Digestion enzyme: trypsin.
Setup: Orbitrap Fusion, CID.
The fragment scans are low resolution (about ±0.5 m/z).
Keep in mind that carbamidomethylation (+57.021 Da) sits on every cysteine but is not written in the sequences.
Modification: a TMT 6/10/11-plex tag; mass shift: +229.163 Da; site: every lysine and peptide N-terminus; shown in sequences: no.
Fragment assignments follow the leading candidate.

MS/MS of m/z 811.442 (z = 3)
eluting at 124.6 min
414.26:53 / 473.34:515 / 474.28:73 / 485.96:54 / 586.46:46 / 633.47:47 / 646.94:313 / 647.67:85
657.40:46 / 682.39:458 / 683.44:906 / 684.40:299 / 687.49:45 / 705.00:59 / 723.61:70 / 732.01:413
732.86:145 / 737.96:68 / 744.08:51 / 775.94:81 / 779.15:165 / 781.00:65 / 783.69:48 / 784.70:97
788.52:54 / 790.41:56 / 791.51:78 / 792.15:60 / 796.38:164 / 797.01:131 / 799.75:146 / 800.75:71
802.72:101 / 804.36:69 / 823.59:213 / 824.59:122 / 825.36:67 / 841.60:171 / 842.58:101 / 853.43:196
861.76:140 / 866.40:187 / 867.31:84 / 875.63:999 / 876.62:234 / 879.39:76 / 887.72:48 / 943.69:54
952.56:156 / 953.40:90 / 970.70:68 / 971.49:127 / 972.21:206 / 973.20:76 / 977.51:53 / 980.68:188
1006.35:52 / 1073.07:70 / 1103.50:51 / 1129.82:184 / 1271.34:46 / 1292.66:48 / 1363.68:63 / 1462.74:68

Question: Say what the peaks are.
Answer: 473.34 is y2 +PK, 586.46 is y3 +L, 683.44 is y4 +P, 784.70 is y5 +T, 841.60 is y6 +G, 970.70 is y7 +E, 485.96 is y7^2, 414.26 is b2 +AI, 657.40 is b5 +GGE, 804.36 is b6 +F, 1006.35 is b8 +SD, 1292.66 is b11 +TNA, 646.94 is b11^2, 1363.68 is b12 +A, 682.39 is b12^2, 1462.74 is b13 +V, 732.01 is b13^2, 796.38 is b14^2 +E, 875.63 is b16^2 +GT, 980.68 is b18^2 +PL, 823.59 is y6-H2O, 952.56 is y7-H2O, 705.00 is y12-H2O^2, 866.40 is b16-H2O^2, 971.49 is b18-H2O^2, 474.28 is y2 M+1, 684.40 is y4 M+1, 824.59 is y6-H2O M+1, 842.58 is y6 M+1, 953.40 is y7-H2O M+1

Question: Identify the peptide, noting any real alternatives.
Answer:
1) AIGGEFSDTNAAVEGTPLPK [99%]

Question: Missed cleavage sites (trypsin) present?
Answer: No missed sites.

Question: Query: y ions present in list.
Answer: y2, y3, y4, y5, y6 and y7.

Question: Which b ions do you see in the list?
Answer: b2, b5, b6, b8, b11, b12, b13, b14, b16 and b18.

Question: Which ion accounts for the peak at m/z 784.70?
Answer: The ion y5 accounts for m/z 784.70: the last 5 residues (TPLPK), charge 1+.